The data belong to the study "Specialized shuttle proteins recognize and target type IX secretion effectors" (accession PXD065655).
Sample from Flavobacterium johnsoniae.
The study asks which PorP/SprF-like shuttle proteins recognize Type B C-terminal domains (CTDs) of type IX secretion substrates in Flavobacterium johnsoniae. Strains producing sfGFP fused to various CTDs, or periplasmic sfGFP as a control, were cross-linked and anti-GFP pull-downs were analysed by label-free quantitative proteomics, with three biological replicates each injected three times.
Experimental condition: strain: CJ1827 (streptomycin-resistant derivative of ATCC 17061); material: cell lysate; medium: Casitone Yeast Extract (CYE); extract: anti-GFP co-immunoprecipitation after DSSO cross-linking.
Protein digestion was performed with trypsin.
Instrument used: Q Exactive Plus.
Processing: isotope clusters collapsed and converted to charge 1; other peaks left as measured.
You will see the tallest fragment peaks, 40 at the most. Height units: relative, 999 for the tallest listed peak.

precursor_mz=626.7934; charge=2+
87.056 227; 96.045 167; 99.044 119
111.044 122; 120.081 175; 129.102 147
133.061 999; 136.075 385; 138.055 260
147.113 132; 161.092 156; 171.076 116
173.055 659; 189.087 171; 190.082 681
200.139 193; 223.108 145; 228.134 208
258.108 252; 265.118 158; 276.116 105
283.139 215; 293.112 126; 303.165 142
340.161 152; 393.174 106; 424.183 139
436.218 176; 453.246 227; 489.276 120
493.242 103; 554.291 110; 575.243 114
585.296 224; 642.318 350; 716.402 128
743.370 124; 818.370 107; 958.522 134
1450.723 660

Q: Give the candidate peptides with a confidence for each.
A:
#1 TSSYATGPANLGN, secure

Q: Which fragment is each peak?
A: 133.061 (y1), 190.082 (y2), 303.165 (y3), 585.296 (y6), 642.318 (y7), 743.370 (y8), 189.087 (b2), 276.116 (b3), 173.055 (y2-NH3), 171.076 (b2-H2O), 258.108 (b3-H2O), 818.370 (b9-H2O), 161.092 (a2), 200.139 (internal NL-CO), 228.134 (internal NL), 283.139 (internal PAN), 340.161 (internal GPAN), 393.174 (internal YATG), 453.246 (internal PANLG), 87.056 (N immonium), 136.075 (Y immonium)

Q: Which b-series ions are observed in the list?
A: b2 and b3.